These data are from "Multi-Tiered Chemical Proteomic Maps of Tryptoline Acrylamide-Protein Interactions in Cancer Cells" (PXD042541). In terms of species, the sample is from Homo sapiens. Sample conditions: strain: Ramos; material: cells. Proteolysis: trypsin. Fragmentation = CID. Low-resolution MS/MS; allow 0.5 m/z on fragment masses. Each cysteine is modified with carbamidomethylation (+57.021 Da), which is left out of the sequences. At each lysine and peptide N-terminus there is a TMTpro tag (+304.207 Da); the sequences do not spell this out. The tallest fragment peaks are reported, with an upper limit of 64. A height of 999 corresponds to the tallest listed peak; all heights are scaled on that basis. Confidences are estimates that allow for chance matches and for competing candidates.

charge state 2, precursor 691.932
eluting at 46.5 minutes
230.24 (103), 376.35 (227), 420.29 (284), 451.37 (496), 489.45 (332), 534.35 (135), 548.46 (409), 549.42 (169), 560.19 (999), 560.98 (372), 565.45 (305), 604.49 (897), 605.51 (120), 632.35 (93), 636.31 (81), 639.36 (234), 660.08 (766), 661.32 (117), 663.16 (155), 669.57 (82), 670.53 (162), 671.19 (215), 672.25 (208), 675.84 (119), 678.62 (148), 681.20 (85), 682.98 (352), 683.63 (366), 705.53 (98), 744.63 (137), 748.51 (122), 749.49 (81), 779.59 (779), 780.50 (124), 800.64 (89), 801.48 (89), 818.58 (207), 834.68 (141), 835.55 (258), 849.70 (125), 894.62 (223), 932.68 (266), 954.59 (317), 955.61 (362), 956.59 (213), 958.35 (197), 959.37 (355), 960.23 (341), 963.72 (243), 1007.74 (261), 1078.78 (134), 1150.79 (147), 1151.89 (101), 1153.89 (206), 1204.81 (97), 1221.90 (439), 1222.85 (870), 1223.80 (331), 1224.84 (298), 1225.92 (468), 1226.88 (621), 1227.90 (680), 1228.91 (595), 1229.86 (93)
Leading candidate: ALDTLNK
Conf.: very strong, 99%
PTMs: only the fixed ones | Calculated mass: 1381.8426 Da | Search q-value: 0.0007
Fragment matches: 604.49 b3 | 779.59 y4 | 451.37 y1 | 548.46 y2-NH3 | 682.98 parent-H2O^2 | 489.45 b2 | 565.45 y2 | 932.68 b6 | 1007.74 y6 | 376.35 b1 | 894.62 y5 | 818.58 b5 | 549.42 y2-NH3 iso1 | 678.62 y3 | 780.50 y4 iso1 | 605.51 b3 iso1 | 705.53 b4 | 800.64 b5-H2O